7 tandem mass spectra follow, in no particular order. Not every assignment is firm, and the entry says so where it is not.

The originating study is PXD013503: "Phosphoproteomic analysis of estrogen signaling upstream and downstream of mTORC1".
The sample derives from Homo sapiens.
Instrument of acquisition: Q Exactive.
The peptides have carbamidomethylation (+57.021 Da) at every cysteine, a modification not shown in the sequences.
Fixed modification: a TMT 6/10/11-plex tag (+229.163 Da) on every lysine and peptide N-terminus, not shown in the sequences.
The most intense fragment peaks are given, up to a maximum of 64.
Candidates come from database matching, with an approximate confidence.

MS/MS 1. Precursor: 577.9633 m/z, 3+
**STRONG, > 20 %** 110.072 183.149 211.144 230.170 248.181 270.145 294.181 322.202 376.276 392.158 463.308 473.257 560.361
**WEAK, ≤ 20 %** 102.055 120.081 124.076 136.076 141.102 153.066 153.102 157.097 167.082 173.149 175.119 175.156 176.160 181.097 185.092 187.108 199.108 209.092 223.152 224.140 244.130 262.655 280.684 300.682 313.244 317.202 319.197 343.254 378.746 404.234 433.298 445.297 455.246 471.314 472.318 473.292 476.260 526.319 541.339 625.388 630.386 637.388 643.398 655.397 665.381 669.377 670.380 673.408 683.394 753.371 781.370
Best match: SSS(+79.97)PIPLT(+79.97)PSK (98%)
Bonds covered: 6 of 10
Protein: MSL complex subunit 3 (MSL3, Q8N5Y2)
Neutral mass: 1730.868 Da
Annotation: 223.152 -> y2-18^2, 230.170 -> intact tag, 280.684 -> y3^2, 317.202 -> b1, 322.202 -> y4-98^2, 376.276 -> y1, 378.746 -> y5-98^2, 392.158 -> internal PLT(+79.97), 404.234 -> b2, 445.297 -> y2-18, 463.308 -> y2, 473.257 -> b3-98, 476.260 -> y6^2, 560.361 -> y3, 643.398 -> y4-98, 683.394 -> b5-98, 753.371 -> a5, 781.370 -> b5

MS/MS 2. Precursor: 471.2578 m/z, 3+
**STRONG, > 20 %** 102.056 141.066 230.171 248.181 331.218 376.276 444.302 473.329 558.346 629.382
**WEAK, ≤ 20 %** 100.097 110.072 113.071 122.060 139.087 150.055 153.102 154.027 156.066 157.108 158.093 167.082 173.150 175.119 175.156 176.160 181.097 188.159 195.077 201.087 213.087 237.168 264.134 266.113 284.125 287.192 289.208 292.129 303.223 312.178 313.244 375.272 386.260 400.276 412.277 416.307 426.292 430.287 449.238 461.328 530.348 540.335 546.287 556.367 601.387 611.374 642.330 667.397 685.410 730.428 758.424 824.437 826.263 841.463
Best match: GLT(+79.97)TTANLRR (60%); alternatively GLTT(+79.97)TANLRR (35%); alternatively TLNAET(+79.97)PK (5%)
Neutral mass: 1410.752 Da
Annotation for the first candidate: 157.108 -> y1-18, 158.093 -> y1-17, 175.119 -> y1, 230.171 -> intact tag, 287.192 -> b1, 331.218 -> y2, 400.276 -> b2, 426.292 -> y3-18, 444.302 -> y3, 540.335 -> y4-18, 558.346 -> y4, 629.382 -> y5, 685.410 -> b5-98, 730.428 -> y6

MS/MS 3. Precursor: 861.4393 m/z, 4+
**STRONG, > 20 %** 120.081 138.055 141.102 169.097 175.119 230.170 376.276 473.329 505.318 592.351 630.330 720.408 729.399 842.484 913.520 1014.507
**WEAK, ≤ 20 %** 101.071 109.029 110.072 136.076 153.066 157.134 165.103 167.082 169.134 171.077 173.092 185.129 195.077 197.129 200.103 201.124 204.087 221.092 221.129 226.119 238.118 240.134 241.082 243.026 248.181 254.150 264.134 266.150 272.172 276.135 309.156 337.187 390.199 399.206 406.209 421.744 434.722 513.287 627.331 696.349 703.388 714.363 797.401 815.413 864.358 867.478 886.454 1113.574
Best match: unassigned
Neutral mass: 3441.728 Da

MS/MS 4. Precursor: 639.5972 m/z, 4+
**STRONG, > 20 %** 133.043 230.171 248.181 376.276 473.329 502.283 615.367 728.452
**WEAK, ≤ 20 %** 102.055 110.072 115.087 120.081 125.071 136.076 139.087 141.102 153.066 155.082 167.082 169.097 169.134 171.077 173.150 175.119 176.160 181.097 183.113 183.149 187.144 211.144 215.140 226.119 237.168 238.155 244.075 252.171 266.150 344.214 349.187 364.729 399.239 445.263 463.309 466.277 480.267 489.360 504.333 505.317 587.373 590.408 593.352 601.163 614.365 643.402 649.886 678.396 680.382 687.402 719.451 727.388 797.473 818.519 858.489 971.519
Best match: NTGIICTIGPASRS(+79.97)VETLK (50%); alternatively NTGIICTIGPAS(+79.97)RSVETLK (45%)
Localization is not certain.
Protein: Pyruvate kinase PKM (PKM, P14618)
Neutral mass: 2554.360 Da
Annotation for the first candidate: 102.055 -> imm E, 133.043 -> imm C(cam), 226.119 -> internal GPA, 230.171 -> intact tag, 344.214 -> b1, 376.276 -> y1, 445.263 -> b2, 489.360 -> y2, 502.283 -> b3, 587.373 -> a4, 590.408 -> y3, 615.367 -> b4, 649.886 -> y10-98^2, 678.396 -> y11-98^2, 719.451 -> y4, 727.388 -> y11^2, 728.452 -> b5, 818.519 -> y5, 971.519 -> b7-18

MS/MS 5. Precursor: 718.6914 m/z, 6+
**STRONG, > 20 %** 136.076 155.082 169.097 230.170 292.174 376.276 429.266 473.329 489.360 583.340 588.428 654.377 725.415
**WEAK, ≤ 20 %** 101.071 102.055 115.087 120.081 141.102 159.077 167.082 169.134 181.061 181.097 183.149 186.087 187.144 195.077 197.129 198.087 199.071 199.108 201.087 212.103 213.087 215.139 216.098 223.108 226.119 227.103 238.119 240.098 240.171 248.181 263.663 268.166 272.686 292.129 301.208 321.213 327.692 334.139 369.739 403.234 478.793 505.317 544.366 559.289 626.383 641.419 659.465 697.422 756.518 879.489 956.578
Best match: unknown
Neutral mass: 4306.105 Da

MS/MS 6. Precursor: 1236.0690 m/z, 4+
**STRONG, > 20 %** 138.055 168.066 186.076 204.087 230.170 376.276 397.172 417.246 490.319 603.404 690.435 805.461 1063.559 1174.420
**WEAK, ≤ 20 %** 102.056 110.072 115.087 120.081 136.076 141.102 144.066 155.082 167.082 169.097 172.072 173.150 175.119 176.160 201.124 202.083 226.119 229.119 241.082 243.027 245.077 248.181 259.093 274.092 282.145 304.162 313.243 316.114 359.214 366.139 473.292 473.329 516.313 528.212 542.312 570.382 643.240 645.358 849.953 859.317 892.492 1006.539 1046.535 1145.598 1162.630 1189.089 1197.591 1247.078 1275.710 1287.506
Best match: no peptide assigned
Neutral mass: 4940.247 Da

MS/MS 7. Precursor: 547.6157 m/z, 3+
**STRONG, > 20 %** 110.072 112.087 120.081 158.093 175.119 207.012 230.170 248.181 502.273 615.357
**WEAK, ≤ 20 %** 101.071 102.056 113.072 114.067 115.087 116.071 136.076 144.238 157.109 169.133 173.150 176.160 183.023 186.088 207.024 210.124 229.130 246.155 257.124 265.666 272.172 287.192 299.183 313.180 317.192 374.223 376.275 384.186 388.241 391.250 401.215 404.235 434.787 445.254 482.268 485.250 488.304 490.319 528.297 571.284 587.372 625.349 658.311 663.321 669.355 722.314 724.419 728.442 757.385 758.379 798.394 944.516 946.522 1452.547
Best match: GSRS(+79.97)SELLGQAAR (80%); alternatively GSRSS(+79.97)ELLGQAAR (15%)
Localization is not certain.
Protein: BLOC-1-related complex subunit 7 (BORCS7, Q96B45)
Neutral mass: 1639.825 Da
Annotation for the first candidate: 101.071 -> imm Q, 102.056 -> imm E, 112.087 -> imm R-17, 157.109 -> y1-18, 158.093 -> y1-17, 175.119 -> y1, 229.130 -> y2-17, 230.170 -> intact tag, 246.155 -> y2, 257.124 -> internal GQA, 265.666 -> b3^2, 287.192 -> b1, 299.183 -> y3-18, 317.192 -> y3, 374.223 -> b2, 445.254 -> y4, 485.250 -> y5-17, 502.273 -> y5, 615.357 -> y6, 728.442 -> y7, 944.516 -> y9